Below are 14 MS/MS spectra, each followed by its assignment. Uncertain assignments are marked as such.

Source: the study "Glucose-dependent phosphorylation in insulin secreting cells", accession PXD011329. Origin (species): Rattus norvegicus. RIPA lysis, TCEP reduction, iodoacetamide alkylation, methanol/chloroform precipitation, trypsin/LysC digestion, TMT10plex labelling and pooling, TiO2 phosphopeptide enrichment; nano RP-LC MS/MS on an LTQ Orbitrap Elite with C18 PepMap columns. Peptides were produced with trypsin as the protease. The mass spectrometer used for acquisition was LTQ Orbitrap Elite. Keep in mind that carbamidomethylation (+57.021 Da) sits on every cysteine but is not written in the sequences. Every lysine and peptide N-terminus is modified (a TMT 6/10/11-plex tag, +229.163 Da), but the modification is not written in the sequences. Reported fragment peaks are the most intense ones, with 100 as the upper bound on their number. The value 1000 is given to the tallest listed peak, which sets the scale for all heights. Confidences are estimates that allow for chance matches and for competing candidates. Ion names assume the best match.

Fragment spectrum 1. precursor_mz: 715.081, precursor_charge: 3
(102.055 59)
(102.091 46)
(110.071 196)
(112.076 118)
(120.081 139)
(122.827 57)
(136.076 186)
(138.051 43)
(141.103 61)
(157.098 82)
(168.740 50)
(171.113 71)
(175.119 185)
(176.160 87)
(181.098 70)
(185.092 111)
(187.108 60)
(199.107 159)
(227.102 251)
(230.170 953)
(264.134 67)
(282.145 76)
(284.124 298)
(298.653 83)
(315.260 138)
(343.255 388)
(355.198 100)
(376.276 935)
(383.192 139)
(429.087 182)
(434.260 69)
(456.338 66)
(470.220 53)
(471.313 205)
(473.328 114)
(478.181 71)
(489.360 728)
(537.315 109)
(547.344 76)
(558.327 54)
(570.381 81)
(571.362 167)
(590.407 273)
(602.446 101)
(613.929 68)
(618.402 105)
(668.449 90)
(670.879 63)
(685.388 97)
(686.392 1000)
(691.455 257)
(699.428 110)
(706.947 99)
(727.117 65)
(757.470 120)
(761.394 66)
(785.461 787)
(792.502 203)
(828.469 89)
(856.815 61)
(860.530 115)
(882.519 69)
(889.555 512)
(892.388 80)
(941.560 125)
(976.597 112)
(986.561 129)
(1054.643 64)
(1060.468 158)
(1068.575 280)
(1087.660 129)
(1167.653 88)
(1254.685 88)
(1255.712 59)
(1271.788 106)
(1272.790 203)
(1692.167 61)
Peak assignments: y1 = 376.28, y2 = 489.36, y3 = 590.41, y4 = 691.46, y5 = 792.50, y6 = 889.56, y7 = 976.60, b1 = 343.26, b2 = 456.34, b3 = 571.36, b4 = 686.39, b5 = 785.46, b6 = 882.52, b8 = 1068.58, b9 = 1167.65, b10 = 1254.69, y9-NH3++ = 558.33, y11-H2O++ = 670.88, a1 = 315.26, a5 = 757.47, int. GV = 157.10, int. PT-CO = 171.11, int. PT-H2O = 181.10, int. SP = 185.09, int. VS = 187.11, int. PT = 199.11, int. PE = 227.10, int. PEG = 284.12, int. VPEG = 383.19, Imm-E = 102.06, whole tag = 230.17
Call: ILDDVPEGVSPTTTLK, probability 0.99
Theoretical neutral mass: 2142.2189 Da
Protein's organism: Rattus norvegicus
Order not shown by the fragments: E7-G8

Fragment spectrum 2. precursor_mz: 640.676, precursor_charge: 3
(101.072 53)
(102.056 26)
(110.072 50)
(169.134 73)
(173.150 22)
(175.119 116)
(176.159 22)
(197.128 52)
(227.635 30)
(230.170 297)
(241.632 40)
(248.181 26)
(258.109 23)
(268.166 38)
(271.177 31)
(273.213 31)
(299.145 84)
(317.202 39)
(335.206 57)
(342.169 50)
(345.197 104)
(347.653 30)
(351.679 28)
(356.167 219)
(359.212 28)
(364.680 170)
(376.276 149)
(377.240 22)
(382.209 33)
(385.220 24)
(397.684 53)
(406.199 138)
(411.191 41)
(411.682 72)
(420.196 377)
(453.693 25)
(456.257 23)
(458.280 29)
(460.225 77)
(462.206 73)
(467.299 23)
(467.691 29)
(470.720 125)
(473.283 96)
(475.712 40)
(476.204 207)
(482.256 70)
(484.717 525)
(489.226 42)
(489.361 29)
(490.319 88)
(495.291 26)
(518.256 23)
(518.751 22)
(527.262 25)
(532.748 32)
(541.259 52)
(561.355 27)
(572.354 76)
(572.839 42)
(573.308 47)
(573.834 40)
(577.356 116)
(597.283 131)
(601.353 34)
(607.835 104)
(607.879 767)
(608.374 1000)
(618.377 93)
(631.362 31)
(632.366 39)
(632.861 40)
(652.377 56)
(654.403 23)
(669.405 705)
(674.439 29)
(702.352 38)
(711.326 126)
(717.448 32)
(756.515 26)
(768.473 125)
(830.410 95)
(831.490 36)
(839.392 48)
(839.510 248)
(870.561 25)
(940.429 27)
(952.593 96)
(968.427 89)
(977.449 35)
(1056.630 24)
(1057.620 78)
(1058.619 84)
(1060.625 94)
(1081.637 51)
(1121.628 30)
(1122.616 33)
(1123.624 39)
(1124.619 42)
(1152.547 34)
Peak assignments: y1 = 175.12, y4 = 473.28, y5 = 572.35, y6 = 669.41, y6++ = 335.21, y7 = 768.47, y8 = 839.51, y9 = 952.59, y10 = 1081.64, b1 = 345.20, b2 = 482.26, b2++ = 241.63, b3 = 597.28, b3++ = 299.15, b4 = 711.33, b4++ = 356.17, b5 = 839.39, b5++ = 420.20, b6 = 968.43, b6++ = 484.72, b7++ = 541.26, b8 = 1152.55, y2-NH3 = 271.18, y3-NH3 = 385.22, y4-NH3 = 456.26, y6-NH3 = 652.38, b4-NH3++ = 347.65, b5-H2O++ = 411.19, b5-NH3++ = 411.68, b6-H2O++ = 475.71, b6-NH3++ = 476.20, b7-NH3++ = 532.75, a1 = 317.20, a6 = 940.43, int. VP-CO = 169.13, int. VP = 197.13, int. QE = 258.11, int. AVP = 268.17, int. PVAN = 382.21, int. PVANL = 495.29, Imm-Q = 101.07, Imm-E = 102.06, Imm-H = 110.07, whole tag = 230.17
Call: DHDNQEIAVPVANLR, probability 0.99
Theoretical neutral mass: 1919.0064 Da
Order not shown by the fragments: A12-L14

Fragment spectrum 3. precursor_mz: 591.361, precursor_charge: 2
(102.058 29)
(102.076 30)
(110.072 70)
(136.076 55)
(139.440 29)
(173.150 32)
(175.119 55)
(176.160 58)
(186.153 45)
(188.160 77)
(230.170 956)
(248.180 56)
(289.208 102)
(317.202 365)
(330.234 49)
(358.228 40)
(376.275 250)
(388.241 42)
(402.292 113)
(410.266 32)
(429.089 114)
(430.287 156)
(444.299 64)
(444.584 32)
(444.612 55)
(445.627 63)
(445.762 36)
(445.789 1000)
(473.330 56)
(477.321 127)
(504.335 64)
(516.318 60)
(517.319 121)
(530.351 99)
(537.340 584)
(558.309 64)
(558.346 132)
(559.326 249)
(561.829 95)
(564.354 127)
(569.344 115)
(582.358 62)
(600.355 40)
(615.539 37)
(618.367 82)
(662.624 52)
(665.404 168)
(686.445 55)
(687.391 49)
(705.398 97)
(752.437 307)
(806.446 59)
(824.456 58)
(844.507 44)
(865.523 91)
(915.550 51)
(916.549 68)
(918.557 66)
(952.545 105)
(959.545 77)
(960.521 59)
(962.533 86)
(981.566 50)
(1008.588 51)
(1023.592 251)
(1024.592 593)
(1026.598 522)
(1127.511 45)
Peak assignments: y1 = 376.28, y2 = 477.32, y3 = 564.35, y4 = 665.40, y5 = 752.44, y6 = 865.52, b1 = 317.20, b2 = 430.29, b3 = 517.32, b4 = 618.37, b5 = 705.40, b6 = 806.45, b4-H2O = 600.36, b5-H2O = 687.39, a1 = 289.21, a2 = 402.29, precursor-H2O++ = 582.36, whole tag = 230.17
Call: SISTSTK, probability 0.99
Theoretical neutral mass: 1180.7069 Da
Order not shown by the fragments: none

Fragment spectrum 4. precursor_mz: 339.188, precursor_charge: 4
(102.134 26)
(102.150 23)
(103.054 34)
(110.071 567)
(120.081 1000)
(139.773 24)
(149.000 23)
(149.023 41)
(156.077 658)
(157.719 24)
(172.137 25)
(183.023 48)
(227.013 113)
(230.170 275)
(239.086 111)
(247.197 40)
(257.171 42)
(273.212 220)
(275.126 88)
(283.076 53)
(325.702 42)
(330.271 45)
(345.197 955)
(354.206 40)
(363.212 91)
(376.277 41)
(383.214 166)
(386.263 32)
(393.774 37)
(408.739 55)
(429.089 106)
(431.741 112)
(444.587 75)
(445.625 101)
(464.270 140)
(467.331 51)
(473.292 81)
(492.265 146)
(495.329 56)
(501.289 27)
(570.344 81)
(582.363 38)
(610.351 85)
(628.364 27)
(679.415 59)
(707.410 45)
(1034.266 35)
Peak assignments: y1 = 156.08, y3++ = 325.70, y4++ = 383.21, y5++ = 431.74, b1 = 345.20, b2 = 492.27, y2-H2O = 275.13, a2 = 464.27, int. DK = 473.29, int. PDK = 570.34, int. DKH = 610.35, Imm-H = 110.07, Imm-F = 120.08, whole tag = 230.17
Call: DFPDKHH, probability 0.99
Theoretical neutral mass: 1352.7243 Da
Protein's organism: Rattus norvegicus
Order not shown by the fragments: K5-H6

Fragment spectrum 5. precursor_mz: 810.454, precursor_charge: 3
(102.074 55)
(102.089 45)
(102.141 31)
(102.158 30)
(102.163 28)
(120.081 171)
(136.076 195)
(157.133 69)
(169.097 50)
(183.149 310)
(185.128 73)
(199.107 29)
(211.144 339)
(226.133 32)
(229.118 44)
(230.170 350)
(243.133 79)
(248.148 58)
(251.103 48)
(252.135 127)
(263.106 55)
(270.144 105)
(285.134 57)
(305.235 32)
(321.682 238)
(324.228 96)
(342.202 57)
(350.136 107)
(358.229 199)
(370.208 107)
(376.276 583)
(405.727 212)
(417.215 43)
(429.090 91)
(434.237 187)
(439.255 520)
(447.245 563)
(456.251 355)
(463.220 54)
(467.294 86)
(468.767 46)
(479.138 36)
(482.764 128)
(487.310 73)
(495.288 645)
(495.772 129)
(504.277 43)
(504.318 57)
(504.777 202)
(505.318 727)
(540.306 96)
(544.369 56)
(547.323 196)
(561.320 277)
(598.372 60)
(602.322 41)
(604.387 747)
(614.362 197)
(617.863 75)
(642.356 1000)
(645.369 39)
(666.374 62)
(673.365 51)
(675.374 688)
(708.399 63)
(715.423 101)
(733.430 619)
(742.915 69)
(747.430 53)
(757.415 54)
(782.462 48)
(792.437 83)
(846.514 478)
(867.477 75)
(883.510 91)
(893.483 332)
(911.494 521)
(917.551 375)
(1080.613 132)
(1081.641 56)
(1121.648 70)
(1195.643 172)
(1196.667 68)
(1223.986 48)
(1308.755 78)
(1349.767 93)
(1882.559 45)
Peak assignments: y1 = 376.28, y2 = 505.32, y3 = 604.39, y4 = 733.43, y5 = 846.51, y6 = 917.55, y7 = 1080.61, y8 = 1195.64, b1 = 358.23, b2 = 495.29, b2++ = 248.15, b3 = 642.36, b3++ = 321.68, b4++ = 370.21, b5++ = 405.73, b6 = 911.49, b6++ = 456.25, b7++ = 504.78, b8++ = 561.32, b9++ = 617.86, b10++ = 675.37, y2-H2O = 487.31, y4-H2O = 715.42, b6-H2O = 893.48, b6-H2O++ = 447.25, b7-H2O++ = 495.77, b10-H2O++ = 666.37, a2 = 467.29, a3 = 614.36, int. AL-CO = 157.13, int. PA = 169.10, int. PL-CO = 183.15, int. AL = 185.13, int. TP = 199.11, int. PL = 211.14, int. LD = 229.12, int. LE = 243.13, int. PAT-H2O = 252.14, int. PAT = 270.14, int. HF = 285.13, int. PLL = 324.23, int. LLD = 342.20, int. DYA = 350.14, int. FPAT = 417.22, int. PLLD = 439.26, int. LDYA = 463.22, int. PLLDY = 602.32, Imm-F = 120.08, Imm-Y = 136.08, whole tag = 230.17
Call: QHFPATPLLDYALEVEK, probability 0.99
Theoretical neutral mass: 2428.3408 Da
Protein's organism: Rattus norvegicus
Order not shown by the fragments: none

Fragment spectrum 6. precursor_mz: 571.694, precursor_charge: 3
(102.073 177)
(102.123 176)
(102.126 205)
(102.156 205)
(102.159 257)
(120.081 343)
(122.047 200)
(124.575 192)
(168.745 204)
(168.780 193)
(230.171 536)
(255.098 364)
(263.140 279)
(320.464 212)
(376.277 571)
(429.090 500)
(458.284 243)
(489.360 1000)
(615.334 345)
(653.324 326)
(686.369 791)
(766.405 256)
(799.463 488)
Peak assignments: y1 = 376.28, y2 = 489.36, b4 = 615.33, b5 = 686.37, b6 = 799.46, whole tag = 230.17
Call: DVGNALLNVVLK, probability 0.90
Theoretical neutral mass: 1712.0602 Da
Protein's organism: Rattus norvegicus
Order not shown by the fragments: D1-N4, L7-V10

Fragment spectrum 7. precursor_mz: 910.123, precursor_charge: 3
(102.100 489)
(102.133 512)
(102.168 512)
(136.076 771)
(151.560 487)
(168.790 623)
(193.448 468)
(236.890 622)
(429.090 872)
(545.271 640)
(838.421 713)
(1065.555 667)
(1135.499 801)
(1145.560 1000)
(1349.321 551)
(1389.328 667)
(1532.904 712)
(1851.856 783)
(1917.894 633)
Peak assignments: y5 = 545.27, y11 = 1145.56, b6 = 838.42, b8 = 1065.56, Imm-Y = 136.08
Call: SFSESAINYEIIIIDDGSPDGTR, probability 0.60; alternatively other, probability 0.40

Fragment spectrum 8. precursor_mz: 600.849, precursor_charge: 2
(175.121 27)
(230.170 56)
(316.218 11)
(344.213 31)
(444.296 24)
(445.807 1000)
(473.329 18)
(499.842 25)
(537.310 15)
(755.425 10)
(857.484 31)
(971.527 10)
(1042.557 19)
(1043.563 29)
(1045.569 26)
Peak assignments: y1 = 175.12, y9 = 857.48, b1 = 344.21, b6 = 755.43, a1 = 316.22, whole tag = 230.17
Call: NPAVSGSAIR, probability 0.90
Theoretical neutral mass: 1199.6825 Da
Protein's organism: Rattus norvegicus
Order not shown by the fragments: P2-G6, S7-I9

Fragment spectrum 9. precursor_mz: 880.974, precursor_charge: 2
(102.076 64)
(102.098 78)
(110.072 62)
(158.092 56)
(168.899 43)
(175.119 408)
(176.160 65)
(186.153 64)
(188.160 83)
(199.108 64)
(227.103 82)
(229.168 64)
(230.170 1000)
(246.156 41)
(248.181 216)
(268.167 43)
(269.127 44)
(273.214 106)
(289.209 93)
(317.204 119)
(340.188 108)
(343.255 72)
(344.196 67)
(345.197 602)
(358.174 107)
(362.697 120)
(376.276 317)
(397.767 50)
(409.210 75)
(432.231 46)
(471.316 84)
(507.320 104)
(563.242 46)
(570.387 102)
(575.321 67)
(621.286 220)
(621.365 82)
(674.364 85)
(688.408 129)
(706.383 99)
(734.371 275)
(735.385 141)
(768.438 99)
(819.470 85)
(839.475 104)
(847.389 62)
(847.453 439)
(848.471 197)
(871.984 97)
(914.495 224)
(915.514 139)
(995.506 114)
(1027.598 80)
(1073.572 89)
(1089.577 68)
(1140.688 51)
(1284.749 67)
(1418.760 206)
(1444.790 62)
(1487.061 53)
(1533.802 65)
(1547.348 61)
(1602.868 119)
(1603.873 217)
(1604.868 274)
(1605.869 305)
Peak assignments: y1 = 175.12, y5 = 575.32, y6 = 688.41, y8 = 914.50, y9 = 1027.60, b1 = 317.20, b4 = 621.29, b5 = 734.37, b6 = 847.45, y1-NH3 = 158.09, y3-NH3 = 358.17, a1 = 289.21, precursor-H2O++ = 871.98, int. LPE = 340.19, whole tag = 230.17
Call: SCGSLLPELSLAER, probability 0.99
Theoretical neutral mass: 1759.9341 Da
Protein's organism: Rattus norvegicus
Order not shown by the fragments: C2-S4, P7-E8, S10-E13

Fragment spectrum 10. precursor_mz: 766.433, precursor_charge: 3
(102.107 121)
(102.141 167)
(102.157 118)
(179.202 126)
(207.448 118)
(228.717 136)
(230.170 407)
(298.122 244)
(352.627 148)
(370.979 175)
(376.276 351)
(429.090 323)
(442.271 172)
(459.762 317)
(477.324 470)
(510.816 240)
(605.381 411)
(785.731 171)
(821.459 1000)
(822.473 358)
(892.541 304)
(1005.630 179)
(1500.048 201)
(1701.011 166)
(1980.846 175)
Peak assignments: y1 = 376.28, y2 = 477.32, y3 = 605.38, y6 = 892.54, b5 = 821.46, whole tag = 230.17
Call: VTLYDPMSGVLTSVQTK, probability 0.90
Theoretical neutral mass: 2296.2754 Da
Order not shown by the fragments: V1-D5, P6-L11, T12-V14

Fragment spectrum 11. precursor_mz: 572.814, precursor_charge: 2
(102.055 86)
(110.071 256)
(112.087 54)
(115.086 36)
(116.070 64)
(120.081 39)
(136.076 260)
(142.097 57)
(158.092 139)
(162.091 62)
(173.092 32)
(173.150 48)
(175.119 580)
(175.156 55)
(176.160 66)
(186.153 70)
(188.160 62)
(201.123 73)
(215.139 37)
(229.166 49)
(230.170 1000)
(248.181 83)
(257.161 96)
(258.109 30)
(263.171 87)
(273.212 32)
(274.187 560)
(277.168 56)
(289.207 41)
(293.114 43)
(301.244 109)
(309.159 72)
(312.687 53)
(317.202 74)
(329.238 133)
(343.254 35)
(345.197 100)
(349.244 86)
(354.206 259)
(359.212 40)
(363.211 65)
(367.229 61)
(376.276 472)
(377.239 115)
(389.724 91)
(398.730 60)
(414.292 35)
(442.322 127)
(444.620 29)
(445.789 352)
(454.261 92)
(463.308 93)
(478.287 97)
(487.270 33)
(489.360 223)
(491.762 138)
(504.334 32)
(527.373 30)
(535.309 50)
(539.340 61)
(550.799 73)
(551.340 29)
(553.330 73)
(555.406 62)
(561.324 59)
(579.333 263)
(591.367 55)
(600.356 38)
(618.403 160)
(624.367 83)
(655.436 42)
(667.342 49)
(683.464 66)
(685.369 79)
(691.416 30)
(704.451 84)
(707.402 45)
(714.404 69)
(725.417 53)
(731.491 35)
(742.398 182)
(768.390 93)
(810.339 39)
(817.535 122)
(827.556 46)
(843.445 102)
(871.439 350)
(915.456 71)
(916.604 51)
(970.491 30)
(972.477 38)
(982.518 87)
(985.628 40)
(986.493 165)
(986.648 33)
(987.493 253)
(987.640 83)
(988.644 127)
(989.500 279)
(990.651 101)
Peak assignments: y1 = 175.12, y2 = 274.19, y5 = 667.34, y6 = 768.39, b1 = 377.24, b2 = 478.29, b3 = 579.33, b4 = 742.40, b5 = 871.44, y1-NH3 = 158.09, y2-NH3 = 257.16, b3-H2O = 561.32, a1 = 349.24, a3 = 551.34, a4 = 714.40, a5 = 843.45, Imm-E = 102.06, Imm-R-NH3 = 112.09, Imm-F = 120.08, Imm-Y = 136.08, whole tag = 230.17
Call: FTTYEVR, probability 0.99
Theoretical neutral mass: 1143.6127 Da
Order not shown by the fragments: none

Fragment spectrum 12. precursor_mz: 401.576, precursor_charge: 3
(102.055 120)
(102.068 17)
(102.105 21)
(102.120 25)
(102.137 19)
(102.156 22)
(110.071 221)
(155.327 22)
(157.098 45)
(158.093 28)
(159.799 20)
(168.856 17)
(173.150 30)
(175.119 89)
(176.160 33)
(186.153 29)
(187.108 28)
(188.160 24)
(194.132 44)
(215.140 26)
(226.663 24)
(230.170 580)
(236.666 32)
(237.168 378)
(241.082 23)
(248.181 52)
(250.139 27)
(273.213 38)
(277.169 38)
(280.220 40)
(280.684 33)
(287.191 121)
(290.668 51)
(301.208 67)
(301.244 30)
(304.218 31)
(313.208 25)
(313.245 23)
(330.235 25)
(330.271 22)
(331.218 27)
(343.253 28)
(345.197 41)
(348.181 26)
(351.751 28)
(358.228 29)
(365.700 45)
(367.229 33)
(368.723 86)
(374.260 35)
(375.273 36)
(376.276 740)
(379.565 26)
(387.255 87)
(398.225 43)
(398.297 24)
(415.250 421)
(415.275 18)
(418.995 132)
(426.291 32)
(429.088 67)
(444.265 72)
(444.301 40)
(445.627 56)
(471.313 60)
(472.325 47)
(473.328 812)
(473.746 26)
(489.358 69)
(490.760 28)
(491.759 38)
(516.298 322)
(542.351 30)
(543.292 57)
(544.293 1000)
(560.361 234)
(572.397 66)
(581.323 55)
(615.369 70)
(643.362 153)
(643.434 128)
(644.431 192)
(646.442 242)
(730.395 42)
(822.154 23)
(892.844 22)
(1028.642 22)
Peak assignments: y1 = 376.28, y2 = 473.33, y2++ = 237.17, y3 = 560.36, y3++ = 280.68, b1 = 287.19, b2 = 415.25, b3 = 544.29, b4 = 643.36, b5 = 730.40, y3-H2O = 542.35, b2-NH3 = 398.23, a2 = 387.26, a3 = 516.30, a4 = 615.37, int. VS = 187.11, Imm-E = 102.06, whole tag = 230.17
Call: GQEVSPK, probability 0.99
Theoretical neutral mass: 1201.7072 Da
Protein's organism: Rattus norvegicus
Order not shown by the fragments: none

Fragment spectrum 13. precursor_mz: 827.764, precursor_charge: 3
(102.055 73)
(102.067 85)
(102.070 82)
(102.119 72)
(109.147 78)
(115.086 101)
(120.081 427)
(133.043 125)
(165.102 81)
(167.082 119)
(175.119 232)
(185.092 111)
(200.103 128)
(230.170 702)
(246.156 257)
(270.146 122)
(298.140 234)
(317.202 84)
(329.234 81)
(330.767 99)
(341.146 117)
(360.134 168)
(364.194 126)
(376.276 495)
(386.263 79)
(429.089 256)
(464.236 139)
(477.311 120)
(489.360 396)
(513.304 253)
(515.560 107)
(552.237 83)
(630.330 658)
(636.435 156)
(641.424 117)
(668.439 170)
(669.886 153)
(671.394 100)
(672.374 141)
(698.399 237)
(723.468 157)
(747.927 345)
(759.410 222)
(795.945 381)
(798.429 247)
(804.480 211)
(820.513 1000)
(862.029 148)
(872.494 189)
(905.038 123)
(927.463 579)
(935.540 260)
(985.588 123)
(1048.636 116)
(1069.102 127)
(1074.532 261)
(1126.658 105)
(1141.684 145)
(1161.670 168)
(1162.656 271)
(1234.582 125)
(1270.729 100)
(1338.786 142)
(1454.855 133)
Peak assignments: y1 = 376.28, y2 = 489.36, y3 = 636.44, y5 = 820.51, y6 = 935.54, b1 = 317.20, b4 = 630.33, b7 = 927.46, b8 = 1074.53, a2 = 386.26, int. EPA = 298.14, int. CAQ = 360.13, Imm-E = 102.06, Imm-F = 120.08, Imm-C(cam) = 133.04, whole tag = 230.17
Call: SPSEPAEFCAQLDPSFIK, probability 0.99
Theoretical neutral mass: 2480.2663 Da
Protein's organism: Rattus norvegicus
Order not shown by the fragments: P2-E4, P5-E7, C9-L12, P14-S15

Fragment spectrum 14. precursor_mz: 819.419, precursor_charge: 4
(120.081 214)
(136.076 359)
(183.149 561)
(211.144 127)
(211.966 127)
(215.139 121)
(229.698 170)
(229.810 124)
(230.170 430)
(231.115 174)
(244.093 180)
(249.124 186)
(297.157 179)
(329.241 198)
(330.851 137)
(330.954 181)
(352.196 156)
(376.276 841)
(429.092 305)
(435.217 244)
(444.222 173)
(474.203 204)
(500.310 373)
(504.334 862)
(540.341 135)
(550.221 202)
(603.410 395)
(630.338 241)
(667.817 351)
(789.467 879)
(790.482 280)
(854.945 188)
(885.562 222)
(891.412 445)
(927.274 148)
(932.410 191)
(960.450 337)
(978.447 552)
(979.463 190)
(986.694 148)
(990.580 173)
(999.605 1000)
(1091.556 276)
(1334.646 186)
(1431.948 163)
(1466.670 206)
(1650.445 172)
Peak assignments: y1 = 376.28, y2 = 504.33, y3 = 603.41, y5 = 789.47, y7 = 999.61, y7++ = 500.31, b1 = 329.24, b4 = 630.34, b6 = 891.41, b7 = 978.45, b7-H2O = 960.45, int. PI-CO = 183.15, int. PI = 211.14, int. TI = 215.14, int. FT-H2O = 231.12, int. NE = 244.09, int. FT = 249.12, Imm-F = 120.08, Imm-Y = 136.08, whole tag = 230.17
Call: VEGDTCSLNEFTITGSTYAPIGEVQK, probability 0.90
Theoretical neutral mass: 3273.6481 Da
Order not shown by the fragments: E2-D4, T5-C6, L8-A19, P20-I21, G22-E23